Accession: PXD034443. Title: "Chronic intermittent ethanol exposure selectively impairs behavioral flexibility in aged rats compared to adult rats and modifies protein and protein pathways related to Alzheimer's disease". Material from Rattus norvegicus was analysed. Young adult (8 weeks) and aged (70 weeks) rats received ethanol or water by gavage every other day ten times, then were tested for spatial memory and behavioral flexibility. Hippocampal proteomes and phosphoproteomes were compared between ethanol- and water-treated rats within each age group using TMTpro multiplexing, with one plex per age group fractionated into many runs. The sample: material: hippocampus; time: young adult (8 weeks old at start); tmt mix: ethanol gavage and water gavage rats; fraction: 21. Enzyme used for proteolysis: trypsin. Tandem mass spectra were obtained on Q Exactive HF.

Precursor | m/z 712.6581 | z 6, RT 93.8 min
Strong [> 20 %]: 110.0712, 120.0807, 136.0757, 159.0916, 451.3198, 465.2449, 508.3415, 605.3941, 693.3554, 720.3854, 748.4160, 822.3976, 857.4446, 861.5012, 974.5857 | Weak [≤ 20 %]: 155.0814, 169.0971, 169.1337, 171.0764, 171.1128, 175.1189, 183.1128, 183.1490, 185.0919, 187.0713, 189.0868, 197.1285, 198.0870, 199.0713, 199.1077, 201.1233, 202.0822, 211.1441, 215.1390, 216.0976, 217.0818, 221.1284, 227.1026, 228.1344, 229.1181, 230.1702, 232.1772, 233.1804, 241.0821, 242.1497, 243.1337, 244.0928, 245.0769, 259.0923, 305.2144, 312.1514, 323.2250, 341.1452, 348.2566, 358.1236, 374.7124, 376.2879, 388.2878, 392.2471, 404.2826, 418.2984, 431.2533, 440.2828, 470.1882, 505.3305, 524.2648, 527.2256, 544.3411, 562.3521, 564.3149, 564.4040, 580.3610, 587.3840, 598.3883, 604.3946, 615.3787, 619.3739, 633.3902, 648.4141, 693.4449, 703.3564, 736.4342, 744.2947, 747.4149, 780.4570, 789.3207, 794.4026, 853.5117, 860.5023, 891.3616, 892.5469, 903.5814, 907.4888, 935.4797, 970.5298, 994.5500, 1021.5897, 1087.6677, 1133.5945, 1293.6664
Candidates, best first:
* [TMTpro]-C[Carbamidomethyl]VEELPEWNFDGSSTFQSEGSNSDMYLHPVAMFR | 0.90
Elemental formula: C181[13C]7H273N45[15N]2O61S3; Calculated mass: 4269.9043 Da; Precursor mass error: +0.2 ppm; Share of listed intensity explained: 39%; Precursor neutral mass: 4269.905 Da; Residues whose order the peaks leave open: P6-M25, P29-V30, A31-F33
Matched peaks: y1 = 175.1189; y4 = 524.2648; y6 = 720.3854; y7 = 857.4446; y8 = 970.5298; y9 = 1133.5945; b1 = 465.2449; b2 = 564.3149; b3 = 693.3554; b4 = 822.3976; b5 = 935.4797; y6-NH3 = 703.3564; a4 = 794.4026; a5 = 907.4888; internal-PEWN = 527.2256; internal-PEWNFD = 789.3207; immonium H = 110.0712; immonium F = 120.0807; immonium Y = 136.0757; immonium W = 159.0916; tag ion = 305.2144